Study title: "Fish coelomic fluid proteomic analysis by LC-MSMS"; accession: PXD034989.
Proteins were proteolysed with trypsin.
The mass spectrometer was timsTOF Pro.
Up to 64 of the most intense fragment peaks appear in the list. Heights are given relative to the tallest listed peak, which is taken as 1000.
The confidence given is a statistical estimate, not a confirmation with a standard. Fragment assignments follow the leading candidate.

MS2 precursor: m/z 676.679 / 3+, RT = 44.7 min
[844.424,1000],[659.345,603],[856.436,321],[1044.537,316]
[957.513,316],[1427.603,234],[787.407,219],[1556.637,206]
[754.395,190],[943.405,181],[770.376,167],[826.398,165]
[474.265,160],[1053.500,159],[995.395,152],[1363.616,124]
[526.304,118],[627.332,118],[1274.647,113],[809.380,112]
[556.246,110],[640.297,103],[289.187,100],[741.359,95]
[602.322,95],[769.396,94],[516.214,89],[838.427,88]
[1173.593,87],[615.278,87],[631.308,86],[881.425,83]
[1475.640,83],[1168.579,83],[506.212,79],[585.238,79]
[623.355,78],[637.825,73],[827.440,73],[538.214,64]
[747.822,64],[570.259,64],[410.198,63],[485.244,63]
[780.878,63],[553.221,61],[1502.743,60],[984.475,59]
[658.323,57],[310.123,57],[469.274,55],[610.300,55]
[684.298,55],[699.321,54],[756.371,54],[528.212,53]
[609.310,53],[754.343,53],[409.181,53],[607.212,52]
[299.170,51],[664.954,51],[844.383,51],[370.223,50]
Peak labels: 289.187 is y3 +AAK; 474.265 is y5 +GQ; 602.322 is y6 +Q; 659.345 is y7 +G; 787.407 is y8 +Q; 844.424 is y9 +G; 957.513 is y10 +L; 1044.537 is y11 +S; 1173.593 is y12 +E; 1274.647 is y13 +T; 637.825 is y13²⁺; 1502.743 is y15 +PM; 299.170 is b3 +VQA; 469.274 is b5 +AV; 526.304 is b6 +G; 623.355 is b7 +P; 754.395 is b8 +M; 984.475 is b10 +TE; 770.376 is y8-NH3; 856.436 is y18-H2O²⁺; 838.427 is b9-NH3; 1053.500 is b11-H2O
Candidate sequences:
1. VQAAVGPMTESLGQGQGQAAK, probability 99%
Mods: none
Elemental formula: C84H142N26O30S
Calculated mass: 2027.0106 Da
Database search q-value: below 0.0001
Neutral mass: 2027.015 Da
Stretches of unproven order: V1-A3, A4-V5, G17-Q18, A19-K21